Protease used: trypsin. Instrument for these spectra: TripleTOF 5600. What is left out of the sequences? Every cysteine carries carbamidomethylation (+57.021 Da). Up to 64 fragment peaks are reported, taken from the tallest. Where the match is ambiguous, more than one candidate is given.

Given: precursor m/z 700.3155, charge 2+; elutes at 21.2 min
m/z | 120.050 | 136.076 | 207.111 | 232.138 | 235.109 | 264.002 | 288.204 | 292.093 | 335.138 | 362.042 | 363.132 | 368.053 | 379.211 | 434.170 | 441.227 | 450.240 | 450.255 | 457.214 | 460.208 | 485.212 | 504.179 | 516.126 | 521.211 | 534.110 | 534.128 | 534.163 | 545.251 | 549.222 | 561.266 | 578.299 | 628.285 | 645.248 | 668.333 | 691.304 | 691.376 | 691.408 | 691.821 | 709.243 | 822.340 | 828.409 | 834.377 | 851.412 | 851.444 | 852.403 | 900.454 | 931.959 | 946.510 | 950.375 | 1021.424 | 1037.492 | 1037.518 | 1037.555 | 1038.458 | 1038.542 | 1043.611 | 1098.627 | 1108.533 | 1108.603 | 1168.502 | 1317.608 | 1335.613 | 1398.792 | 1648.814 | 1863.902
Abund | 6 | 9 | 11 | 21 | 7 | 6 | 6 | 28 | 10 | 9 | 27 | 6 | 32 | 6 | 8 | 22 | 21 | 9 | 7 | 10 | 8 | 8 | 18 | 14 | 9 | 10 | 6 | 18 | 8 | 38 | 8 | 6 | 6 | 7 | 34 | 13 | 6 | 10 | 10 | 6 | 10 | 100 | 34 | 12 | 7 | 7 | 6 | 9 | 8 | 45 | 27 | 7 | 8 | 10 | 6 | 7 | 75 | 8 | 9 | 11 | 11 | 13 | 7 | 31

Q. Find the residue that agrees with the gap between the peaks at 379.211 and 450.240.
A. For a gap of 71.029, the match is alanine (A), with residue mass 71.037.

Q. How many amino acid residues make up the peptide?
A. 12 amino acid residues.

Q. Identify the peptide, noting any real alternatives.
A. {"SGM[Oxidation]AWCIQAFGR": "very strong"}

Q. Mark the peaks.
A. y2 at 232.14, y3 at 379.21, y4 at 450.24, y5 at 578.30, y6 at 691.38, y7 at 851.41, y8 at 1037.49, y9 at 1108.53, y10++ at 628.29, b3 at 292.09, b4 at 363.13, b5 at 549.22, b6 at 709.24, b7 at 822.34, b8 at 950.38, b9 at 1021.42, b10 at 1168.50, y5-NH3 at 561.27, y7-NH3 at 834.38, b5-CH4SO at 485.21, a4 at 335.14, a5 at 521.21, prec-H2O++ at 691.30

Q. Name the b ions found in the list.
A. b3, b4, b5, b6, b7, b8, b9 and b10.

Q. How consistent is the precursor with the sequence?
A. Calculated m/z: 700.3159; error: -0.6 ppm.

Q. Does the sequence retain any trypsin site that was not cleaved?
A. Missed sites: 0.